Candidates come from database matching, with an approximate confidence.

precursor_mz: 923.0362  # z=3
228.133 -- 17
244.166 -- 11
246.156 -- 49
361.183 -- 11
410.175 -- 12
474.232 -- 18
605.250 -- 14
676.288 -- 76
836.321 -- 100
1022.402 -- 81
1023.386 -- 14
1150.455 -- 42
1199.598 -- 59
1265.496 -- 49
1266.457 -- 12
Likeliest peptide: LNMQTGATEDDYYDGAWC[Carbamidomethyl]AEDDAR (prob. 90%)
Chemical formula: C114H163N31O46S2; Calculated monoisotopic mass: 2766.0810 Da; Error: +2.1 ppm; Matched intensity: 78%; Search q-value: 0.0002; Species: Homo sapiens; Observed mass: 2766.087 Da
What each peak is:
228.133 → b2
246.156 → y2
361.183 → y3
605.250 → y5
676.288 → y6
836.321 → y7
1022.402 → y8
1150.455 → y10
1265.496 → y11

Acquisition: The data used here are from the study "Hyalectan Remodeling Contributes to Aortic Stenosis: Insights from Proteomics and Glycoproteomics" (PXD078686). The sample originates from Homo sapiens. Recorded for this sample: material: aortic valve leaflet; extract: 4 M guanidine hydrochloride extract (core matrisome), deglycosylated. Protease used: trypsin. Instrument: Q Exactive HF; fragmentation: HCD.